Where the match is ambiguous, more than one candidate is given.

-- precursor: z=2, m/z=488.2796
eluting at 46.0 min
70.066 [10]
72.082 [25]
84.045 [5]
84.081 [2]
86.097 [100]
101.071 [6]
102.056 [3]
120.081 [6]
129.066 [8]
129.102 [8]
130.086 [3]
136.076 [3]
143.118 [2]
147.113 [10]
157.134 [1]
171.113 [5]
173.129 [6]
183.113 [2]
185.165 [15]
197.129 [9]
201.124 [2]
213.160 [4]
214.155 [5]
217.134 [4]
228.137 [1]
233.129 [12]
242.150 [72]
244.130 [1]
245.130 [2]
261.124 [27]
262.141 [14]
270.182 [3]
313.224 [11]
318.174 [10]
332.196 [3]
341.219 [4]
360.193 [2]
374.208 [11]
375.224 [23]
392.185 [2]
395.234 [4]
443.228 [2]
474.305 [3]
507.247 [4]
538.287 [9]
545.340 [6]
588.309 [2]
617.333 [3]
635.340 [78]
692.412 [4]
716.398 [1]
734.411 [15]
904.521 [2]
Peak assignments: y1 (147.113) | y2 (262.141) | y3 (375.224) | y4 (538.287) | y5 (635.340) | y5++ (318.174) | y6 (734.411) | y8 (904.521) | b2 (129.066) | b3 (242.150) | b4 (341.219) | y1-H2O (129.102) | y1-NH3 (130.086) | y2-H2O (244.130) | y5-H2O (617.333) | y6-H2O (716.398) | a2 (101.071) | a3 (214.155) | a4 (313.224) | GL-CO internal (143.118) | GL internal (171.113) | LV-CO internal (185.165) | VP internal (197.129) | LV internal (213.160) | PY-CO internal (233.129) | PY internal (261.124) | GLV internal (270.182) | VPY internal (360.193) | PYL internal (374.208) | YLD internal (392.185) | P immonium (70.066) | V immonium (72.082) | K-NH3 immonium (84.081) | L/I immonium (86.097) | Y immonium (136.076)
Assignment: AGLVPYLDK - 99%
Mass error: +1.0 ppm
Matched intensity: 90%
Bond coverage: 8 of 8
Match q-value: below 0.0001
Organism: Frankia alni
Measured neutral mass: 974.545 Da

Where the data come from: In terms of species, the sample is from Frankia alni ACN14a. The sample: strain: ACN14a. Proteins were subjected to digestion with trypsin. Mass spectrometer: Q Exactive.